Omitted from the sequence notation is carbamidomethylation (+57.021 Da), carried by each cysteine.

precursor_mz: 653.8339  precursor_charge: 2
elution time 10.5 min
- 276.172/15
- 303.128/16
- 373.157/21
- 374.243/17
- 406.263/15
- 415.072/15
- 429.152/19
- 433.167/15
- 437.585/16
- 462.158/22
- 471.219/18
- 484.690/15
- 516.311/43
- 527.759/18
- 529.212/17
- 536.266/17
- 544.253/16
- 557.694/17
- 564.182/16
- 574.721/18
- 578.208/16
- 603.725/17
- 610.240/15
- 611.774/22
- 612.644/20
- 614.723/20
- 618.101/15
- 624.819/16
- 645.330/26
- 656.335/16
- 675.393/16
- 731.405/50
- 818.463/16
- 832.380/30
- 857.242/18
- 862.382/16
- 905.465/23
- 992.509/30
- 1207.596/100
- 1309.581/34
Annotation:
ion	m/z
y4	374.243
y6	516.311
y9	731.405
y11	905.465
y12	992.509
y15	1207.596
b11	862.382
b6-H2O	471.219
p-NH3++	645.330
int(TGGS)	303.128
Best match: VTGGSSSGSAAAVAGK 0.90
Calculated monoisotopic mass: 1305.6525 Da
Precursor error: +0.6 ppm
Intensity explained: 39%
From protein: Amidase domain-containing protein (BruAb2_0098, Q579Y5)
Position in protein: 107-122
Taxon: Brucella abortus
Measured neutral mass: 1305.653 Da

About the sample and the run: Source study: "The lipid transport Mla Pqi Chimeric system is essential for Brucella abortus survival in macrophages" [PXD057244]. Taxonomy: Brucella abortus. Sample details: material: cell lysate; extract: Strep-tag affinity pull-down of MpcA (MagStrep XT beads). Enzymatic digestion was performed using trypsin. The instrument was timsTOF Pro.